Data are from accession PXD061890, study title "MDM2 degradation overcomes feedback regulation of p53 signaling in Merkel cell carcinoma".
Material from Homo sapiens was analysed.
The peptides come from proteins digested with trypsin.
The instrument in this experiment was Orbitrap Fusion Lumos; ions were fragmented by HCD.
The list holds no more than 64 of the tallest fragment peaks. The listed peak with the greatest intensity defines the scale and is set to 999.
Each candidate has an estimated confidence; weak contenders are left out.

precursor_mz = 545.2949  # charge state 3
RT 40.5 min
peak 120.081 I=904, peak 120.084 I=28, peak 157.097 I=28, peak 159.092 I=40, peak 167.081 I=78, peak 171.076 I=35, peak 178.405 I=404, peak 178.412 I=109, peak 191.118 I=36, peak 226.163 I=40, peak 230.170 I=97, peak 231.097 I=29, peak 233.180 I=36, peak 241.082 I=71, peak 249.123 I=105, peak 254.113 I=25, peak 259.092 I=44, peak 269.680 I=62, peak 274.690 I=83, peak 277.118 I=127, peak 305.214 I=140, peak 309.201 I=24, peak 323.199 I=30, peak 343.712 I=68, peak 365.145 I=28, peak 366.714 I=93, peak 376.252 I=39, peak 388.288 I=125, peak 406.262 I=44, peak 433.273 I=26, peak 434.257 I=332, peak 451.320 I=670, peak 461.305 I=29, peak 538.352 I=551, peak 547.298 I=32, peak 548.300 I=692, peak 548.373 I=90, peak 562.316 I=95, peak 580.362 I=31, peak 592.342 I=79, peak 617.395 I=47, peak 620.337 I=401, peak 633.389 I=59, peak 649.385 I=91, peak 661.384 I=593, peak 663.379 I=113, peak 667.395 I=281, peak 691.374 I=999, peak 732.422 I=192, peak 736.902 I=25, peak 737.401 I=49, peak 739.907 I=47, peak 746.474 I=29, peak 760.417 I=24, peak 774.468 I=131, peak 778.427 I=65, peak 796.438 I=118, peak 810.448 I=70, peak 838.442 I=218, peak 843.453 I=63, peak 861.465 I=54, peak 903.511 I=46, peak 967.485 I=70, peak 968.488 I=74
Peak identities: 451.320 [y1 +K(+304.21)]; 226.163 [y1^2]; 538.352 [y2 +S]; 269.680 [y2^2]; 667.395 [y3 +E]; 796.438 [y4 +E]; 434.257 [b1 +(+304.21)-E]; 620.337 [b2 +W]; 691.374 [b3 +A]; 838.442 [b4 +F]; 967.485 [b5 +E]; 649.385 [y3-H2O]; 778.427 [y4-H2O]; 406.262 [a1]; 592.342 [a2]; 663.379 [a3]; 810.448 [a4]; 231.097 [int. EE-CO]; 241.082 [int. EE-H2O]; 249.123 [int. FE-CO]; 259.092 [int. EE]; 277.118 [int. FE]; 120.081 [immonium F]; 159.092 [immonium W]; 305.214 [cleaved tag]; 968.488 [b5 M+1]
Best hit: (+304.21)-EWAFEESK(+304.21)
How sure: 99%
Mods: a TMTpro tag on the N-terminus and a TMTpro tag on K8; Formula: C63[13C]14H114N12[15N]4O22; Calculated monoisotopic mass: 1632.8645 Da; Mass error: -1.0 ppm; Matched intensity: 61%; Cleavages seen: 7 of 7; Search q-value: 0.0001; Order taken from the database: none